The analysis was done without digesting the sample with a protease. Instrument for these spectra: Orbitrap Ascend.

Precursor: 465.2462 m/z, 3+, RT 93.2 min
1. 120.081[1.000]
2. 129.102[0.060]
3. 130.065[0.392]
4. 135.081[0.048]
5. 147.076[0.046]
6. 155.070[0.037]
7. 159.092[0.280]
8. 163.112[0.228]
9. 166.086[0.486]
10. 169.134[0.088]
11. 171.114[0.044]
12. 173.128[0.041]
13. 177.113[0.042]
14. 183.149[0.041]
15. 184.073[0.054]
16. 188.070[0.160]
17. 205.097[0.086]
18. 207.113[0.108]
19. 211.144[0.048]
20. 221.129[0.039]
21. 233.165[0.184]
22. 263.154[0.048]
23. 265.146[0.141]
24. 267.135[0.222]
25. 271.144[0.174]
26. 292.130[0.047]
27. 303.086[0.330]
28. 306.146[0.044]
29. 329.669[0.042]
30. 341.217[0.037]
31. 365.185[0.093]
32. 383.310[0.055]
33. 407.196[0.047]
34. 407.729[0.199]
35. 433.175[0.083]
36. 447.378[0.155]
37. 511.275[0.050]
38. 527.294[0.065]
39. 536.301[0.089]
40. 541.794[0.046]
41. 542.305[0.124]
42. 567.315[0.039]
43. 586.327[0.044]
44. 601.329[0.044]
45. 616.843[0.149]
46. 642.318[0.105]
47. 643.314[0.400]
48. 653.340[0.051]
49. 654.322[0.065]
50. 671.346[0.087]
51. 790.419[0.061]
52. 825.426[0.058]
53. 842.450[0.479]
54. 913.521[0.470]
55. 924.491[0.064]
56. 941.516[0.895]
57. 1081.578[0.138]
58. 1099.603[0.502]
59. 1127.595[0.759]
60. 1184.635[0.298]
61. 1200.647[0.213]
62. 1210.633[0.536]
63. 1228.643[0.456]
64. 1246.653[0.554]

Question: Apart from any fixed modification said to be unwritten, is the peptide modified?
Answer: No, none to report.

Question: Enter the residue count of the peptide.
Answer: The peptide has 11 residues.

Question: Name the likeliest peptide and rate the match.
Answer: RSREEALVWTF, 0.99

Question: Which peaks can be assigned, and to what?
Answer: {"120.08": "immonium F", "159.09": "immonium W", "166.09": "y1", "265.15": "b4 2+", "267.14": "y2", "329.67": "b5 2+", "365.19": "b6 2+", "511.28": "b4-H2O", "825.43": "b7-NH3", "842.45": "b7", "913.52": "a8", "924.49": "b8-NH3", "941.52": "b8", "1099.60": "a9", "1127.60": "b9", "1200.65": "a10", "1210.63": "b10-H2O", "1228.64": "b10"}